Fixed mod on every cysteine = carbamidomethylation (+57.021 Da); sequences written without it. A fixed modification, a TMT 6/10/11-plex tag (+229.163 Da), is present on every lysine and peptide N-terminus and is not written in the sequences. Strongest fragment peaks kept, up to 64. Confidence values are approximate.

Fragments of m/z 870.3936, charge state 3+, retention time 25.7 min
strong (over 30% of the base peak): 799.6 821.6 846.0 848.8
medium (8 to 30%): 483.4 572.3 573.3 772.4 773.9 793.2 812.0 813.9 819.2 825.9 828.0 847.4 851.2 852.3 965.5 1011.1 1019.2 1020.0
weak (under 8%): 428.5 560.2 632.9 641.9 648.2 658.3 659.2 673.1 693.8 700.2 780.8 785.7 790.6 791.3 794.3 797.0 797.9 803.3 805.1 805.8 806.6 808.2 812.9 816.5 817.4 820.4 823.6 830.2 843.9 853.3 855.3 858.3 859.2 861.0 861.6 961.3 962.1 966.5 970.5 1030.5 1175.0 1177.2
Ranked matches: {"EHYPVSSPSS[+79.9663]PS[+79.9663]PPAQPGGVSR": "35%", "EHYPVSS[+79.9663]PSSPS[+79.9663]PPAQPGGVSR": "25%", "EHYPVS[+79.9663]SPSSPS[+79.9663]PPAQPGGVSR": "10%", "EHYPVSSPS[+79.9663]SPS[+79.9663]PPAQPGGVSR": "5%", "other": "25%"}
Precursor neutral mass: 2608.159 Da
Labelled peaks for the first candidate: 483.4 -> y10++ | 572.3 -> y6 | 573.3 -> y6 isotope | 641.9 -> b10-H3PO4++ | 659.2 -> b3 | 700.2 -> y7 | 773.9 -> b12-H3PO4++ | 813.9 -> b12-H2O++ | 965.5 -> y10 | 966.5 -> y10 isotope | 970.5 -> b16-H3PO4++ | 1019.2 -> b17-H3PO4++ or b16++

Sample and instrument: Species of origin: Homo sapiens. Sample conditions: strain: HEK293T; material: cells; extract: phosphopeptide enrichment (Fe-NTA); fraction: 5. The proteins had been digested by trypsin. MS/MS on Orbitrap Fusion Lumos, fragmentation by CID. Fragment m/z values are accurate only to about 0.5.